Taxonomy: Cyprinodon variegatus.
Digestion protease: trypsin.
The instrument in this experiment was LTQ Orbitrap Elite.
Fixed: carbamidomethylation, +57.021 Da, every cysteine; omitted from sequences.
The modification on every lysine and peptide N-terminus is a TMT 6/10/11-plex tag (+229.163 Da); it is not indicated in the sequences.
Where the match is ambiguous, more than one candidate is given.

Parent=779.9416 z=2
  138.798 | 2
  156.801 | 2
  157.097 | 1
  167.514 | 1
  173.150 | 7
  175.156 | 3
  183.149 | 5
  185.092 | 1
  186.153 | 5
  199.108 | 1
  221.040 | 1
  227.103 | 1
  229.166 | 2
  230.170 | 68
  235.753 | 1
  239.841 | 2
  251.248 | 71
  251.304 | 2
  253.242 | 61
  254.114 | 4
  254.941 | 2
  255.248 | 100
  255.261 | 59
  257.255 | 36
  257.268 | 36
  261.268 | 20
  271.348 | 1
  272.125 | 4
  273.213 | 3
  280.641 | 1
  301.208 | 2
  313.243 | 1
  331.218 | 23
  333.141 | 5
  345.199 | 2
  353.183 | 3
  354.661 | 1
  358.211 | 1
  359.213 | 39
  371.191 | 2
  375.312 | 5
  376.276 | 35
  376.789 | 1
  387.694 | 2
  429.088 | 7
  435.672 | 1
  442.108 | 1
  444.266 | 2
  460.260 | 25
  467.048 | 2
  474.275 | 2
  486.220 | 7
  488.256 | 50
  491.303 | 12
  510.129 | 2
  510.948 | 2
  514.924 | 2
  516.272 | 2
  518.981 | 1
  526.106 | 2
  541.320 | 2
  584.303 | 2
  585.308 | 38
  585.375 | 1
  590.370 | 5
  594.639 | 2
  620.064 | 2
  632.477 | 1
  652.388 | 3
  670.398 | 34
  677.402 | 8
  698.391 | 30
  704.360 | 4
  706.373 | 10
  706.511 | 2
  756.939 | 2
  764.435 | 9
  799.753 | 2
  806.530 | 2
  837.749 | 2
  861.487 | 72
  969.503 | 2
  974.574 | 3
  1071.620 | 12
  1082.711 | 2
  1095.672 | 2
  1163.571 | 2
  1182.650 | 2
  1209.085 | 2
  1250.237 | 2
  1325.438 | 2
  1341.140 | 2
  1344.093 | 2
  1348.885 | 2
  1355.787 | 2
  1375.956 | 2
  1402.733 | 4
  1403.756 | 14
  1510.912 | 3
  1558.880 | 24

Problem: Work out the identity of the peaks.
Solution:
376.276: y1
491.303: y2
590.370: y3
677.402: y4
764.435: y5
861.487: y6
974.574: y7
1071.620: y8
359.213: b1
488.256: b2
585.308: b3
698.391: b4
969.503: b7
474.275: y2-NH3
1182.650: y9-H2O
331.218: a1
460.260: a2
670.398: a4
1558.880: prec
254.114: internal PSS-H2O
272.125: internal PSS
371.191: internal PSSV
486.220: internal PSSVD
230.170: tag ion

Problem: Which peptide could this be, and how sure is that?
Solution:
1) EEPIPSSVDK (confidence 0.99)

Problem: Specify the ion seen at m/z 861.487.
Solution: The peak at m/z 861.487 is y6: the last 6 residues (PSSVDK), charge 1+.

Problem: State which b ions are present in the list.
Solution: b1, b2, b3, b4 and b7.

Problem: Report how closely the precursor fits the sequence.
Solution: The calculated m/z comes out at 779.9401, for an error of +2.0 ppm.